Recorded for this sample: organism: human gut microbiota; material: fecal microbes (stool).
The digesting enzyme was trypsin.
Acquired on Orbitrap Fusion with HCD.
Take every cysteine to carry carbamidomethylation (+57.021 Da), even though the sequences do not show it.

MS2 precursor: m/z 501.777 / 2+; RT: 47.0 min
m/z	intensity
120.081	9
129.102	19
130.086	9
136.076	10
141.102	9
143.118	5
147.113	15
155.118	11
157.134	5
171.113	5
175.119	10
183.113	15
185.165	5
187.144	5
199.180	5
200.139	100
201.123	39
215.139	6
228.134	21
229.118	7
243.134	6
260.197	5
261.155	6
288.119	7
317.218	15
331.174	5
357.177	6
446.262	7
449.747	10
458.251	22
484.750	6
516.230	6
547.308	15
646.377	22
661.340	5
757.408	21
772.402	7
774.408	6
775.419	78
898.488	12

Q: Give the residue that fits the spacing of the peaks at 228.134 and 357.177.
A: The spacing of 129.043 matches glutamate (E), whose residue mass is 129.043.

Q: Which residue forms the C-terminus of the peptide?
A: Residue: lysine (K).

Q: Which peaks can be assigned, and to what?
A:
a2 200.139
y7 775.419
int VT 201.123
y6 646.377
b2 228.134
y7-H2O 757.408
y1-H2O 129.102
int VT-H2O 183.113
y3 317.218
y5 547.308
y1 147.113
y1-NH3 130.086
y4 446.262
int EV 229.118
int TEG 288.119
b3 357.177
int IE 243.134
int IE-CO 215.139
int GI-CO 143.118
y2 260.197
int GI 171.113

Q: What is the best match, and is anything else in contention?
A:
1. NIEVTEGIK (confidence 0.99)

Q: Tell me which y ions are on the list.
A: y1, y2, y3, y4, y5, y6 and y7.

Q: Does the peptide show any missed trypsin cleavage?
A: None were missed.

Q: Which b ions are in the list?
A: b2 and b3.